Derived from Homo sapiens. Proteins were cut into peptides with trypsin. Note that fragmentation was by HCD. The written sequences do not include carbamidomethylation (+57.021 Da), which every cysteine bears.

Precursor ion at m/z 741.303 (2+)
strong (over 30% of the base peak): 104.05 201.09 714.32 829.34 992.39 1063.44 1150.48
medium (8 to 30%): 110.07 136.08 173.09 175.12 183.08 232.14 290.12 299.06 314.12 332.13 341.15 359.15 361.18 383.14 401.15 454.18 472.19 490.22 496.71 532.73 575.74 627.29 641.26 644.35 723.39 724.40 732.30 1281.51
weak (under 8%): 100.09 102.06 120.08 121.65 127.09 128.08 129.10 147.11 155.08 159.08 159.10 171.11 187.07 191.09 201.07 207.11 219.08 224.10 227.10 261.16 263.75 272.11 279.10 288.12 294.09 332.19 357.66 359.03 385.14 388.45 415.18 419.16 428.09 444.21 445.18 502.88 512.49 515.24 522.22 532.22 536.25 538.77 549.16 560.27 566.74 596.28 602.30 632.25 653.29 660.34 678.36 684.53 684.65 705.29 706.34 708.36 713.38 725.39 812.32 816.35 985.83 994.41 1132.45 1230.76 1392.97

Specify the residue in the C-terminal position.
Arginine (R)

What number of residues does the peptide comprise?
13 residues long.

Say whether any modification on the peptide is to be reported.
Yes. Modification list: deamidation on N7.

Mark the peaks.
102.06 a1; 104.05 imm. M; 110.07 imm. H; 136.08 imm. Y; 159.08 int(SA); 173.09 a2; 175.12 y1; 183.08 b2-H2O; 187.07 int(EG); 191.09 int(MS-CO); 201.07 int(MS-H2O); 201.09 b2; 219.08 int(MS); 232.14 y2; 272.11 int(AMS-H2O); 279.10 int(YN(+0.98)); 290.12 int(AMS); 314.12 b3-H2O; 332.13 b3; 357.66 y6++; 361.18 y3; 401.15 b4-H2O; 415.18 y7++; 419.16 b4; 472.19 b5-H2O; 490.22 y4; 496.71 y8++; 532.22 y9++; 566.74 y10-H2O++; 575.74 y10++; 627.29 y5; 632.25 y11-H2O++; 641.26 y11++; 714.32 y6; 732.30 prec-H2O++; 812.32 y7-NH3; 829.34 y7; 992.39 b9; 1063.44 y9; 1150.48 y10; 1281.51 y11

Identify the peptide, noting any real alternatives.
EAMSAYN(+0.98)SHEEGR, very high

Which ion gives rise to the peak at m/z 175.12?
It is y1 at m/z 175.12: the last residue (R), charge 1+.

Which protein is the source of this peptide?
Glycogen debranching enzyme (AGL, P35573), residues 579 to 591.

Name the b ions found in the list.
b2, b3, b4 and b9.

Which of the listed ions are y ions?
y1, y2, y3, y4, y5, y6, y7, y8, y9, y10 and y11.